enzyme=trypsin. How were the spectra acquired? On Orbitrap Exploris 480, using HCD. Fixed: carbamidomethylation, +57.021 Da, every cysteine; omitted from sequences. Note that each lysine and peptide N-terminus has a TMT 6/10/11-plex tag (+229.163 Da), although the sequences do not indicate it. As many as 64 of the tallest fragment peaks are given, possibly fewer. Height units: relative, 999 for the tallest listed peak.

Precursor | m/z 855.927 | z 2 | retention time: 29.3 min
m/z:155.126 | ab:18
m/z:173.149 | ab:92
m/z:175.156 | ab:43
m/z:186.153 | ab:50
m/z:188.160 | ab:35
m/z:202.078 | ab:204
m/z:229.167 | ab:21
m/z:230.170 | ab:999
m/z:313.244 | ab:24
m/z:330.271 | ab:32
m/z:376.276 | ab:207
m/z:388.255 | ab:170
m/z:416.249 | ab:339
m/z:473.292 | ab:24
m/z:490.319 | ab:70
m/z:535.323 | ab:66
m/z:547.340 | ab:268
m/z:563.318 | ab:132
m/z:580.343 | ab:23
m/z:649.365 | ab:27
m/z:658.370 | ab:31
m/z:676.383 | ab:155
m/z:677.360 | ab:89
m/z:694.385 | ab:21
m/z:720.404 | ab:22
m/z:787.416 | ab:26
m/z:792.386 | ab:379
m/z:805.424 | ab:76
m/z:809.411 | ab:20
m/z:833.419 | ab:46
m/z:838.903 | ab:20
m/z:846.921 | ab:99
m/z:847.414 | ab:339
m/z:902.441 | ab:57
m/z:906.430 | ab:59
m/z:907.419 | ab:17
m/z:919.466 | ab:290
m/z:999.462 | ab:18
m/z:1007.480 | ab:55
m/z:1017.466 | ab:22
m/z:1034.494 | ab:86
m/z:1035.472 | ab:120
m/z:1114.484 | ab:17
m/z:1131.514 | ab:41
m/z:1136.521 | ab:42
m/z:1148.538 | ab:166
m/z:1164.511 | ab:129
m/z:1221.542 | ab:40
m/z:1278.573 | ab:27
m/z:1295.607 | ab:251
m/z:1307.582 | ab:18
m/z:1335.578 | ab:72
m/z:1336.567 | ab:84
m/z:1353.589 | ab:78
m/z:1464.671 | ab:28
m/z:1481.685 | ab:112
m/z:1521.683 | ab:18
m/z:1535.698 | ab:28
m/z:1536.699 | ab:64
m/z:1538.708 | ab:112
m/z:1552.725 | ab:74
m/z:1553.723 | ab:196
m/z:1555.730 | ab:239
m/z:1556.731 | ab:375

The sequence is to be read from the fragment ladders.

Precursor m/z 855.927 at 2+ works out to 1709.839 Da neutral mass.

y ladder, read from the C-terminal end, beginning with water plus a proton (19.018):
y1 376.276: +357.258 = K(+229.16)
y2 490.319: +114.043 = N
y3 547.340: +57.021 = G
y4 676.383: +129.043 = E
y5 805.424: +129.041 = E
y6 919.466: +114.042 = N
y7 1034.494: +115.028 = D
y8 1148.538: +114.044 = N
y9 1295.607: +147.069 = F
Difference between MH+ and the last y ion: 415.24 = W with the terminal +229.16

b ladder (N-terminus first), start = proton (1.007):
b1 416.249: +415.242 = W with the terminal +229.16
b2 563.318: +147.069 = F
b3 677.360: +114.042 = N
b4 792.386: +115.026 = D
b5 906.430: +114.044 = N
b6 1035.472: +129.042 = E
b7 1164.511: +129.039 = E
b8 1221.542: +57.031 = G
b9 1335.578: +114.036 = N
The gap from the last b ion to the whole peptide (MH+, less water) is 357.26, which corresponds to K(+229.16)

Peptide: WFNDNEEGNK | calculated mass: 1709.841 Da.

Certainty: 99%
Fragment matches:
cleaved tag: 230.170
y1: 376.276
a1: 388.255
b1: 416.249
y2-NH3: 473.292
y2: 490.319
a2: 535.323
y3: 547.340
b2: 563.318
a3: 649.365
y4-H2O: 658.370
y4: 676.383
b3: 677.360
y5-H2O: 787.416
b4: 792.386
y5: 805.424
precursor-H2O 2+: 846.921
precursor-NH3 2+: 847.414
y6-NH3: 902.441
b5: 906.430
y6: 919.466
a6: 1007.480
b6-H2O: 1017.466
y7: 1034.494
b6: 1035.472
y8-NH3: 1131.514
a7: 1136.521
y8: 1148.538
b7: 1164.511
b8: 1221.542
y9-NH3: 1278.573
y9: 1295.607
a9: 1307.582
b9: 1335.578